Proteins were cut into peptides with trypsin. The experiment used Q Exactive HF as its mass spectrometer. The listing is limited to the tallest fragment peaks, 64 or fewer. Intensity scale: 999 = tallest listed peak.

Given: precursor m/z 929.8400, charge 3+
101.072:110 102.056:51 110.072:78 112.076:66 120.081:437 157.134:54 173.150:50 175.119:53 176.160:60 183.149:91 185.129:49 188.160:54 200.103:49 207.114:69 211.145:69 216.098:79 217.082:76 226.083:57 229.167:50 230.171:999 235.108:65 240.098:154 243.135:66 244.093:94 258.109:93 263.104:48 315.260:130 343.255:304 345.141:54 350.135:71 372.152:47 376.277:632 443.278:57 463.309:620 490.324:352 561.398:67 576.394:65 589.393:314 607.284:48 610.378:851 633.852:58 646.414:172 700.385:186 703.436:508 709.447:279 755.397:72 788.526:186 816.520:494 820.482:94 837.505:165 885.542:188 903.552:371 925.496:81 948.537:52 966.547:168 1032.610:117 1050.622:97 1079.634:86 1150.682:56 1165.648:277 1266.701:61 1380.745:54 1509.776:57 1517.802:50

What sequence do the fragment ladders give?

The precursor ion (m/z 929.8400, charge 3+) has a neutral mass of 2786.498 Da.

The y series goes from the C-terminus, and its starting value is water plus a proton (19.018):
y1 376.277: +357.259 = K(+229.16)
y2 463.309: +87.032 = S
y3 610.378: +147.069 = F
y4 709.447: +99.069 = V
y5 837.505: +128.058 = Q
y6 966.547: +129.042 = E
y7 1079.634: +113.087 = L/I
Difference between MH+ and the last y ion: 1707.87 = a gap of unknown composition

b-ion ladder, read starting at the N-terminus, from a single proton (1.007):
b1 343.255: +342.248 = L/I with the terminal +229.16
b2 490.324: +147.069 = F
b3 589.393: +99.069 = V
b4 646.414: +57.021 = G
b5 703.436: +57.022 = G
b6 816.520: +113.084 = L/I
b7 903.552: +87.032 = S
b8 1050.622: +147.070 = F
b9 1165.648: +115.026 = D
b10 1266.701: +101.053 = T
b11 1380.745: +114.044 = N
b12 1509.776: +129.031 = E

b 1509.776 plus y 1079.634 differs from the neutral mass plus two protons by 199.10 = a mass that would fit A + Q

These steps get as far as [+229.1629]-LFVGGLSFDTNE<gap 199.10>LEQVFSK[+229.1629], leaving the gaps open. Mass does not tell L from I, so L stands for either.

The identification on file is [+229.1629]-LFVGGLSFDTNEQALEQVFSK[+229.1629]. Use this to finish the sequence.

- QA: calculated 199.096, observed 199.10
The whole peptide comes to 2786.490 Da, against 2786.498 measured.

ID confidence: 0.99
Annotated peaks: 376.277 = y1, 463.309 = y2, 610.378 = y3, 709.447 = y4, 837.505 = y5, 966.547 = y6, 1079.634 = y7, 343.255 = b1, 490.324 = b2, 589.393 = b3, 646.414 = b4, 703.436 = b5, 816.520 = b6, 903.552 = b7, 1050.622 = b8, 1165.648 = b9, 1266.701 = b10, 1380.745 = b11, 1509.776 = b12, 820.482 = y5-NH3, 948.537 = y6-H2O, 885.542 = b7-H2O, 1032.610 = b8-H2O, 315.260 = a1, 561.398 = a3, 788.526 = a6, 157.134 = AL-CO internal, 185.129 = AL internal, 200.103 = QA internal, 207.114 = SF-CO internal, 216.098 = TN internal, 217.082 = DT internal, 226.083 = NE-H2O internal, 235.108 = SF internal, 240.098 = EQ-H2O internal, 243.135 = LE internal, 244.093 = NE internal, 258.109 = EQ internal, 263.104 = FD internal, 345.141 = TNE internal, 350.135 = SFD internal, 372.152 = NEQ internal, 101.072 = imm(Q), 102.056 = imm(E), 120.081 = imm(F), 230.171 = intact tag